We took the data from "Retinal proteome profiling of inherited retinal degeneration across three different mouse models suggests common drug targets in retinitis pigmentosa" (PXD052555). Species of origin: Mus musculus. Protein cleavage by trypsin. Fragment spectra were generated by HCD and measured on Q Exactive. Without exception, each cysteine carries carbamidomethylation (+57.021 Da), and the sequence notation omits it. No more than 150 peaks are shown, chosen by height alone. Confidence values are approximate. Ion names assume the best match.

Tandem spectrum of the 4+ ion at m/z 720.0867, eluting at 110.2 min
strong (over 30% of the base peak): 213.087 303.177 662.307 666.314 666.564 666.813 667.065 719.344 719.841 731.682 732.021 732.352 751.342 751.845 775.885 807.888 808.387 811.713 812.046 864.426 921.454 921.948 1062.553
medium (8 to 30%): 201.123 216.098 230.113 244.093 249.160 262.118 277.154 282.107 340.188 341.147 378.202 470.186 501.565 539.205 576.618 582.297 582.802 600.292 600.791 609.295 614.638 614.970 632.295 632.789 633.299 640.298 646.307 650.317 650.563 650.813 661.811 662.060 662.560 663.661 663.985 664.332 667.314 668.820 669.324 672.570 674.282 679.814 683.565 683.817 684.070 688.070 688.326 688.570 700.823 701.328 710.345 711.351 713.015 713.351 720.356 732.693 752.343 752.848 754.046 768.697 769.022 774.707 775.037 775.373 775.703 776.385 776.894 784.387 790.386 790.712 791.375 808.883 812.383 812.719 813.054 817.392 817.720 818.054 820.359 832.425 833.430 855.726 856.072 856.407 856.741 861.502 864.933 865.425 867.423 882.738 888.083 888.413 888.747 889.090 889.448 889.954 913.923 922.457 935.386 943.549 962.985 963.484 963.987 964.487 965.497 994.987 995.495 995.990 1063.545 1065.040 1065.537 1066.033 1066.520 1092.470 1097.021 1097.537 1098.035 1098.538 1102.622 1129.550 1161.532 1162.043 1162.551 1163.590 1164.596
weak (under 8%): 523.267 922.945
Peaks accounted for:
216.098: b3
303.177: y2
341.147: internal-PDQ
470.186: internal-PDQE
539.205: b6-NH3
576.618: y14+++
600.292: y10-CH4SO++
600.791: y10-CH4SO++ iso1
614.638: y15+++
614.970: y15+++ iso1
632.295: y10++
663.661: y16+++
666.314: y22++++
666.564: y22++++ iso1
666.813: y22++++ iso2
667.065: y22++++ iso3
668.820: y11-CH4SO++
669.324: y11-CH4SO++ iso1
674.282: internal-PDQEGF
688.070: y23++++
688.326: y23++++ iso1
700.823: y11++
701.328: y11++ iso1
719.344: y12-CH4SO++
719.841: y12-CH4SO++ iso1
731.682: y18+++
732.021: y18+++ iso1
732.352: y18+++ iso2
751.342: y12++
751.845: y12++ iso1
752.343: y12++ iso2
752.848: y12++ iso3
774.707: y19+++
775.037: y19+++ iso1
775.373: y19+++ iso2
775.703: y19+++ iso3
807.888: b15++
808.387: b15++ iso1
808.883: b15++ iso2
817.392: y20+++
817.720: y20+++ iso1
818.054: y20+++ iso2
832.425: y14-CH4SO++
855.726: y21+++
864.426: y14++
864.933: y14++ iso1
888.083: y22+++
888.413: y22+++ iso1
888.747: y22+++ iso2
889.090: y22+++ iso3
921.454: b17++
921.948: b17++ iso1
922.457: b17++ iso2
962.985: y16-CH4SO++
963.484: y16-CH4SO++ iso1
963.987: y16-CH4SO++ iso2
964.487: y16-CH4SO++ iso3
994.987: y16++
995.495: y16++ iso1
995.990: y16++ iso2
1097.021: y18++
1129.550: y19-CH4SO++
1161.532: y19++
1162.043: y19++ iso1
1162.551: y19++ iso2
Best match: AGSPDQEGFFNLLTHVQGDRM(ox)EEQR
Reliability: 99%
PTMs: oxidation on M21
Calculated mass: 2876.3148 Da
Share of listed intensity explained: 56%
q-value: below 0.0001
Protein match: Purkinje cell protein 2 (Pcp2, P12660)
Organism: Mus musculus
Precursor neutral mass: 2876.318 Da